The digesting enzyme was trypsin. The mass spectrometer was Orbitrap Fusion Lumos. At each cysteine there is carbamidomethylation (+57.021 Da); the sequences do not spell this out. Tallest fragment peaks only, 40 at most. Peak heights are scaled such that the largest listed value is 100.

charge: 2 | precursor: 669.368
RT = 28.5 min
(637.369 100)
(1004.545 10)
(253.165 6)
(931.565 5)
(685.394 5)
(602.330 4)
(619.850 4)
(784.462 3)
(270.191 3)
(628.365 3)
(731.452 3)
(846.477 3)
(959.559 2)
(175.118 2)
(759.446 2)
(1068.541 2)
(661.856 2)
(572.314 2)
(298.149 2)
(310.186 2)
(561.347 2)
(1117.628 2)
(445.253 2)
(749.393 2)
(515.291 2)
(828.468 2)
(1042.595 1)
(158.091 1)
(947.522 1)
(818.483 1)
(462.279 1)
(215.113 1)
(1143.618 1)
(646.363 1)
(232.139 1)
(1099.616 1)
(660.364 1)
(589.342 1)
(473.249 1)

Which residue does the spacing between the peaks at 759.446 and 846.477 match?
The interval measures 87.031 and matches serine (S), residue mass 87.032.

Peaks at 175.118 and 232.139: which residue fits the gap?
They sit 57.021 apart, and that matches glycine (G) (residue mass 57.021).

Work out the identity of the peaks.
175.12 y1+, 232.14 y2+, 749.39 y7+, 1068.54 y10+, 270.19 b2+, 589.34 b5+, 646.36 b6+, 759.45 b7+, 846.48 b8+, 959.56 b9+, 158.09 y1-NH3+, 215.11 y2-NH3+, 515.29 y5-CH4SO+, 685.39 y7-CH4SO+, 784.46 y8-CH4SO+, 947.52 y9-CH4SO+, 1004.55 y10-CH4SO+, 253.17 b2-NH3+, 310.19 b3-NH3+, 473.25 b4-NH3+, 572.31 b5-NH3+, 828.47 b8-H2O+, 1042.60 b10-CH4SO+, 1099.62 b11-CH4SO+, 561.35 a5+, 731.45 a7+, 818.48 a8+, 931.57 a9+, 637.37 prec-CH4SO++, 660.36 prec-H2O++

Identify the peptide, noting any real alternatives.
LRGYVGISLM[+15.9949]GR
Confidence in the match: almost certain, 99%

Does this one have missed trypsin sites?
Number missed: 1, directly after R2.

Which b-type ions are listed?
b2, b5, b6, b7, b8 and b9.

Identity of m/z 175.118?
m/z 175.118 represents y1+, namely the last residue (R), charge 1+.